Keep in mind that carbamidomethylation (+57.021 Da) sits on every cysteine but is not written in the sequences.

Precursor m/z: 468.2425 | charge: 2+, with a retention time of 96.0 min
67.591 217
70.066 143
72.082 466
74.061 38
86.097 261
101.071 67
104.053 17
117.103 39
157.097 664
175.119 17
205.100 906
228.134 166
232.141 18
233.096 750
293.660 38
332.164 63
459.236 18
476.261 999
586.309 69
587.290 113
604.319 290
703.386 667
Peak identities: 476.261 (y4) | 205.100 (a2) | 233.096 (b2) | 703.386 (y6) | 72.082 (imm(V)) | 604.319 (y5) | 228.134 (internal VQ) | 70.066 (imm(P)) | 587.290 (y5-NH3) | 101.071 (imm(Q)) | 332.164 (b3) | 74.061 (a1) | 459.236 (parent-H2O^2+) | 232.141 (y2) | 175.119 (y1) | 104.053 (imm(M))
Peptide: TMVQPFGR (99%)
PTMs: none | Molecular formula: C41H66N12O11S | Calculated mass: 934.4695 Da | Matched intensity: 79% | From protein: Uncharacterized protein (PP_5737, A0A140FWU0) | Location: 54-61 | Protein's organism: Pseudomonas putida | Order not fixed by the main ion series: T1-M2, P5-F6

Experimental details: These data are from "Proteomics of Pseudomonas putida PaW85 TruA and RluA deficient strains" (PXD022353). The biological source of the sample is Pseudomonas putida KT2440. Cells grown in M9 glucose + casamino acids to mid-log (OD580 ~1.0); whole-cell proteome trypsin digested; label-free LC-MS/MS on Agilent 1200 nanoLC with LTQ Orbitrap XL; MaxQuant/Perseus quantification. Sample details: strain: PaW85 (KT2440 isogenic); material: whole cells; genotype: truA deletion; medium: M9 glucose + casamino acids; time: mid-log phase. Proteolysis was carried out with trypsin. The peptides were measured on LTQ Orbitrap XL.